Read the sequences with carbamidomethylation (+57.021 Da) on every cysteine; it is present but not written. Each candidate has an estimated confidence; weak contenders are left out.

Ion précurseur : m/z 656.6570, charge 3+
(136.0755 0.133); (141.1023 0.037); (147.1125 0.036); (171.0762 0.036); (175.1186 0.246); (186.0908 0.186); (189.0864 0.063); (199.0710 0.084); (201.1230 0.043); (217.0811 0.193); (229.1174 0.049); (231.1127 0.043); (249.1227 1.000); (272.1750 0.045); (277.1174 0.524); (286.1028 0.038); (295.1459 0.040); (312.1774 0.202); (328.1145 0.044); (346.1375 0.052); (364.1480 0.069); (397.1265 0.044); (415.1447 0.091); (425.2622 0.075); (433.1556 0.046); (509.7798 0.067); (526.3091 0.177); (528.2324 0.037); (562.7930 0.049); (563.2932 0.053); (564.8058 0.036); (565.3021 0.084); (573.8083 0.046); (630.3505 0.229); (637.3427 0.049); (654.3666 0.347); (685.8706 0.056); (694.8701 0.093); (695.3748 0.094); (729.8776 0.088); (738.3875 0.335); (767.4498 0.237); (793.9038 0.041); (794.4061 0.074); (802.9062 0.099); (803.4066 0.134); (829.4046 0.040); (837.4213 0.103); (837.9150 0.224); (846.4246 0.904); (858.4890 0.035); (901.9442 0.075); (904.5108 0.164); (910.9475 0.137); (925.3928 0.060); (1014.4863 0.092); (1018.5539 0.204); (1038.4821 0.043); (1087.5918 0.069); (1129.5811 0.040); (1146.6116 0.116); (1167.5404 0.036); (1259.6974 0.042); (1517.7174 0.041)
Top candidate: FESESELQNHIQTIHR
Assignment confidence: very strong
Mods: none | Chemical formula: C84H130N26O29 | Theoretical neutral mass: 1966.9497 Da | Precursor error: -0.3 ppm | Matched intensity: 82% | Backbone bonds with an ion: 15 of 15 | Protein match: Zinc finger protein 521 (ZNF521, Q96K83) | Residues: 1147-1162 | Organism: Homo sapiens | Residues whose order the peaks leave open: none
Ion assignments:
175.1186	y1
189.0864	internal ES-CO
199.0710	internal ES-H2O
217.0811	internal ES
249.1227	a2
277.1174	b2
312.1774	y2
346.1375	b3-H2O
364.1480	b3
425.2622	y3
433.1556	internal ESES
509.7798	y8++
526.3091	y4
564.8058	y9-H2O++
573.8083	y9++
630.3505	y10++
637.3427	y5-NH3
654.3666	y5
685.8706	y11-H2O++
694.8701	y11++
695.3748	y11++ 13C
729.8776	y12-NH3++
738.3875	y12++
767.4498	y6
793.9038	y13-H2O++
794.4061	y13-H2O++ 13C
802.9062	y13++
803.4066	y13++ 13C
837.4213	y14-H2O++
837.9150	y14-NH3++
846.4246	y14++
901.9442	y15-H2O++
904.5108	y7
910.9475	y15++
1018.5539	y8
1129.5811	y9-NH3
1146.6116	y9
1259.6974	y10

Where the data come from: The specimen is from Homo sapiens. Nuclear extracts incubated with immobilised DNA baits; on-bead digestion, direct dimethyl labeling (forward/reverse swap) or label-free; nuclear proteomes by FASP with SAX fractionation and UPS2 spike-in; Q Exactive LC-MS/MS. Recorded for this sample: strain: K562; treatment: none (nuclear proteome); extract: nuclear extract, FASP digest; method: label-free, SAX fractionation; fraction: SAX pH 6. Proteins were cut into peptides with trypsin. Fragmentation type: HCD.